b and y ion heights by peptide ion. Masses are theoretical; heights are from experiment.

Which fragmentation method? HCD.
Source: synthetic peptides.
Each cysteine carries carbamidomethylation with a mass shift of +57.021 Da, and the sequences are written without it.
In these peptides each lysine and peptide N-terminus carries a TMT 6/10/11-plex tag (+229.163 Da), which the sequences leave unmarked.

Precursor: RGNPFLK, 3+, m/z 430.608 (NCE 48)
193.639	12	b1++
222.150	13	b2++
279.172	25	b3++
327.698	34	b4++
376.276	100	y1
386.271	8	b1
401.232	5	b5++
443.293	11	b2
489.360	47	y2
557.336	14	b3
636.428	7	y3
654.388	3	b4
733.481	2	y4
801.457	2	b5

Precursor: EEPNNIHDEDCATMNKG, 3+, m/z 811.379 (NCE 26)
359.213	15	b1
433.297	30	y2
488.255	26	b2
532.272	49	b7++
547.340	47	y3
589.786	54	b8++
654.307	61	b9++
678.381	44	y4
711.820	73	b10++
753.829	88	y11++
779.428	90	y5
791.836	62	b11++
813.394	63	b5
827.354	78	b12++
850.465	39	y6
877.878	22	b13++
926.478	100	b6
943.398	19	b14++
972.941	27	y15++
1010.496	21	y7
1125.523	26	y8
1254.566	21	y9
1369.593	32	y10

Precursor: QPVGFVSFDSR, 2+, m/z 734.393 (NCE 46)
175.119	32	y1
262.151	100	y2
358.229	48	b1
377.178	2	y3
455.282	6	b2
524.246	1	y4
554.350	6	b3
611.278	2	y5
611.371	16	b4
758.440	8	b5
914.437	3	y8
1013.505	2	y9
1110.558	3	y10

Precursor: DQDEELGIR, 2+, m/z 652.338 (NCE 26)
175.119	55	y1
288.203	4	y2
345.197	37	b1
458.309	67	y4
473.256	10	b2
587.351	25	y5
588.283	100	b3
716.394	83	y6
717.325	18	b4
831.421	9	y7
846.368	83	b5
959.479	52	y8
1016.473	52	b7
1129.557	31	b8

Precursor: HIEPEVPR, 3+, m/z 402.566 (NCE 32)
175.119	9	y1
184.118	8	b1++
240.660	4	b2++
272.172	18	y2
299.171	20	y5++
305.182	9	b3++
353.708	2	b4++
367.229	100	b1
371.240	22	y3
480.313	25	b2
500.283	20	y4
597.336	54	y5
609.356	14	b3
726.378	2	y6

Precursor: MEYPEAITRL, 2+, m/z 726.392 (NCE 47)
288.203	9	y2
361.211	45	b1
389.251	10	y3
490.253	100	b2
502.335	2	y4
546.290	6	y9++
573.372	20	y5
653.317	87	b3
702.414	2	y6
750.369	7	b4
799.467	12	y7
879.412	46	b5
950.449	15	b6
962.531	6	y8
1091.573	4	y9